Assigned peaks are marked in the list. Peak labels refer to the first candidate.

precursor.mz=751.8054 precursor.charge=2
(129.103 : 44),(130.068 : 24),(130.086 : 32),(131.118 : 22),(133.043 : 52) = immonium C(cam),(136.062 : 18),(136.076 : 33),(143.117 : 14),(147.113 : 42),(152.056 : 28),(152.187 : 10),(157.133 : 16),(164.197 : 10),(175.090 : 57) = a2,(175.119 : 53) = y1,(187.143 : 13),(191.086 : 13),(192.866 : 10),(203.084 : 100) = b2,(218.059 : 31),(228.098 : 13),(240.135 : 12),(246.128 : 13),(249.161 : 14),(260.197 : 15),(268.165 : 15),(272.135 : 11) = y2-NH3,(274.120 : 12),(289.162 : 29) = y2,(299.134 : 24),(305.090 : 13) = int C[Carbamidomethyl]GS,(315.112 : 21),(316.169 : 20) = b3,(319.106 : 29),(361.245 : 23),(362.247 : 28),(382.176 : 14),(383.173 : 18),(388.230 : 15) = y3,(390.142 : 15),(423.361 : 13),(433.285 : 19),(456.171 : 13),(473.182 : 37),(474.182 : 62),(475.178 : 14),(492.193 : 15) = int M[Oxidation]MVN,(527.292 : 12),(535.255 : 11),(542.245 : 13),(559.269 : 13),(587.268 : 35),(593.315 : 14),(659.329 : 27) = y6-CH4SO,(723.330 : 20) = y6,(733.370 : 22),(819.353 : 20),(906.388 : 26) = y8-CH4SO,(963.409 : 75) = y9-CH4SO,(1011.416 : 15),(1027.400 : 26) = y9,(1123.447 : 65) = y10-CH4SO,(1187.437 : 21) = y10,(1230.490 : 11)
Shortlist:
- MAIC[Carbamidomethyl]GSC[Carbamidomethyl]GM[Oxidation]MVNR [60%]
- MAIC[Carbamidomethyl]GSC[Carbamidomethyl]GMM[Oxidation]VNR [40%]
These differ only in where the modification sits.
Protein: Succinate dehydrogenase iron-sulfur subunit (frdB, B4EWY6) | Location: 57-69

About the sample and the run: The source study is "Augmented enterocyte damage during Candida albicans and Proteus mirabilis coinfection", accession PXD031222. The study's record names Candida albicans and Proteus mirabilis HI4320. Recorded for this sample: strain: HI4320; medium: KBM cell culture medium; treatment: none (unconditioned medium); time: 5 h. Digestion protease: trypsin. Run on Q Exactive HF.